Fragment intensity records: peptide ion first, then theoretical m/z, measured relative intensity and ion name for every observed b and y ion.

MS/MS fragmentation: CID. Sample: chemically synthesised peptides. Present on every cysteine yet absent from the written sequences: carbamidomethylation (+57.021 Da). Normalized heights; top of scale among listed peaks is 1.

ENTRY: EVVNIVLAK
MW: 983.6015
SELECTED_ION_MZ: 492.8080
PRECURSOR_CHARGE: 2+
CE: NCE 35
(147.1128 m/z, 0.07) [y1]|(218.1499 m/z, 0.25) [y2]|(229.1183 m/z, 0.07) [b2]|(328.1867 m/z, 0.04) [b3]|(329.2183 m/z, 0.04) [y6^2+]|(331.2340 m/z, 0.57) [y3]|(378.7525 m/z, 0.68) [y7^2+]|(430.3024 m/z, 1.00) [y4]|(543.3865 m/z, 0.36) [y5]|(555.3137 m/z, 0.04) [b5]|
(654.3821 m/z, 0.04) [b6]|(657.4294 m/z, 0.54) [y6]|(756.4978 m/z, 0.32) [y7]|(767.4662 m/z, 0.04) [b7]|(838.5033 m/z, 0.04) [b8]

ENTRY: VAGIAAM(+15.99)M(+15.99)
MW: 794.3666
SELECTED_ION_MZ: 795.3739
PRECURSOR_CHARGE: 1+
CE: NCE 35
(313.0887 m/z, 0.61) [y2]|(341.2183 m/z, 0.01) [b4]|(384.1258 m/z, 0.74) [y3]|(412.2554 m/z, 0.10) [b5]|(455.1629 m/z, 0.77) [y4]|(483.2926 m/z, 0.18) [b6]|(568.2469 m/z, 0.09) [y5]|(625.2684 m/z, 1.00) [y6]|(630.3279 m/z, 0.76) [b7]|(696.3055 m/z, 0.13) [y7]

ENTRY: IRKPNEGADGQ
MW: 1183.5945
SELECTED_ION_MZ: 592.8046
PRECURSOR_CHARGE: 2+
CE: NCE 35
(270.1924 m/z, 0.08) [b2]|(319.1248 m/z, 0.02) [y3]|(398.2874 m/z, 0.09) [b3]|(433.7458 m/z, 0.03) [b8^2+]|(491.2592 m/z, 1.00) [b9^2+]|(519.7700 m/z, 0.03) [b10^2+]|(536.2625 m/z, 0.02) [y10^2+]|(576.2260 m/z, 0.06) [y6]|(609.3831 m/z, 0.03) [b5]|(738.4257 m/z, 0.08) [b6]|
(787.3217 m/z, 0.09) [y8]|(795.4471 m/z, 0.03) [b7]|(866.4843 m/z, 0.06) [b8]|(915.4166 m/z, 0.08) [y9]|(981.5112 m/z, 0.09) [b9]|(1038.5327 m/z, 0.04) [b10]

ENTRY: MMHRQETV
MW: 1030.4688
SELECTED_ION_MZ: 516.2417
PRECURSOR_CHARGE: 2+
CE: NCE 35
(219.1339 m/z, 0.09) [y2]|(263.0883 m/z, 0.04) [b2]|(342.6571 m/z, 0.04) [b5^2+]|(385.2012 m/z, 0.98) [y6^2+]|(400.1472 m/z, 0.13) [b3]|(407.1783 m/z, 0.32) [b6^2+]|(450.7214 m/z, 0.17) [y7^2+]|(457.7022 m/z, 1.00) [b7^2+]|(476.2351 m/z, 0.02) [y4]|(556.2483 m/z, 0.06) [b4]|
(632.3362 m/z, 0.19) [y5]|(684.3068 m/z, 0.05) [b5]|(769.3951 m/z, 0.30) [y6]|(813.3494 m/z, 0.16) [b6]|(900.4356 m/z, 0.04) [y7]|(914.3971 m/z, 0.02) [b7]

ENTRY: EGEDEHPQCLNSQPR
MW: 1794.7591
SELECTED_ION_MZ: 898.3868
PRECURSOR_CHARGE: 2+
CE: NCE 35
(272.1717 m/z, 0.02) [y2]|(487.2623 m/z, 0.05) [y4]|(550.2693 m/z, 0.06) [y9^2+]|(601.3052 m/z, 0.08) [y5]|(618.7988 m/z, 0.12) [y10^2+]|(683.3201 m/z, 0.17) [y11^2+]|(697.2424 m/z, 0.36) [b6]|(714.3893 m/z, 0.05) [y6]|(740.8335 m/z, 0.09) [y12^2+]|(805.3548 m/z, 0.03) [y13^2+]|
(833.8655 m/z, 0.16) [y14^2+]|(874.4200 m/z, 0.11) [y7]|(922.3537 m/z, 0.03) [b8]|(1002.4785 m/z, 0.05) [y8]|(1082.3844 m/z, 0.05) [b9]|(1099.5312 m/z, 1.00) [y9]|(1195.4684 m/z, 0.03) [b10]|(1236.5902 m/z, 0.05) [y10]|(1309.5114 m/z, 0.02) [b11]|(1524.6019 m/z, 0.03) [b13]

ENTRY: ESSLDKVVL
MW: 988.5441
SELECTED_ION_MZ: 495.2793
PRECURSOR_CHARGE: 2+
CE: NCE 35
(217.0819 m/z, 0.05) [b2]|(231.1703 m/z, 0.50) [y2]|(304.1139 m/z, 0.02) [b3]|(330.2387 m/z, 0.03) [y3]|(380.1978 m/z, 0.03) [b7^2+]|(387.2420 m/z, 0.05) [y7^2+]|(417.1980 m/z, 0.07) [b4]|(429.7320 m/z, 0.76) [b8^2+]|(430.7580 m/z, 0.21) [y8^2+]|(458.3337 m/z, 0.16) [y4]|
(532.2249 m/z, 0.03) [b5]|(573.3607 m/z, 0.33) [y5]|(660.3199 m/z, 0.05) [b6]|(686.4447 m/z, 0.09) [y6]|(759.3883 m/z, 0.48) [b7]|(773.4767 m/z, 0.16) [y7]|(858.4567 m/z, 1.00) [b8]|(860.5088 m/z, 0.03) [y8]

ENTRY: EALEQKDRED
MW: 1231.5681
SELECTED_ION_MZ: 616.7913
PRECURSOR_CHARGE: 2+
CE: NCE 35
(395.6881 m/z, 0.20) [y6^2+]|(407.7007 m/z, 0.05) [b7^2+]|(419.1885 m/z, 0.55) [y3]|(443.2137 m/z, 0.15) [b4]|(485.7513 m/z, 0.15) [b8^2+]|(516.7515 m/z, 0.60) [y8^2+]|(534.2155 m/z, 0.65) [y4]|(550.2725 m/z, 1.00) [b9^2+]|(552.2700 m/z, 0.60) [y9^2+]|(571.2722 m/z, 0.25) [b5]|
(662.3104 m/z, 0.45) [y5]|(699.3672 m/z, 0.05) [b6]|(790.3690 m/z, 0.55) [y6]|(814.3941 m/z, 0.25) [b7]|(919.4116 m/z, 0.30) [y7]|(970.4952 m/z, 0.05) [b8]

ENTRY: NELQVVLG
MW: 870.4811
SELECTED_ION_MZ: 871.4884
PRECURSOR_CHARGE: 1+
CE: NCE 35
(357.1768 m/z, 0.04) [b3]|(485.2354 m/z, 0.04) [b4]|(515.3188 m/z, 0.02) [y5]|(584.3038 m/z, 0.23) [b5]|(628.4028 m/z, 0.01) [y6]|(683.3723 m/z, 0.68) [b6]|(796.4564 m/z, 1.00) [b7]

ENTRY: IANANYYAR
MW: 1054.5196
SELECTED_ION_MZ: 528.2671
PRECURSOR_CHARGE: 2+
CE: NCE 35
(175.1190 m/z, 0.19) [y1]|(185.1284 m/z, 0.19) [b2]|(246.1561 m/z, 0.12) [y2]|(286.6450 m/z, 0.03) [y4^2+]|(299.1714 m/z, 0.13) [b3]|(343.6665 m/z, 0.08) [y5^2+]|(370.2085 m/z, 0.15) [b4]|(379.1850 m/z, 0.03) [y6^2+]|(409.2194 m/z, 0.38) [y3]|(436.2065 m/z, 0.48) [y7^2+]|
(471.7250 m/z, 0.41) [y8^2+]|(484.2514 m/z, 0.22) [b5]|(572.2827 m/z, 0.32) [y4]|(647.3148 m/z, 0.09) [b6]|(686.3256 m/z, 0.82) [y5]|(757.3628 m/z, 0.34) [y6]|(810.3781 m/z, 0.06) [b7]|(871.4057 m/z, 1.00) [y7]|(881.4152 m/z, 0.12) [b8]|(942.4428 m/z, 0.21) [y8]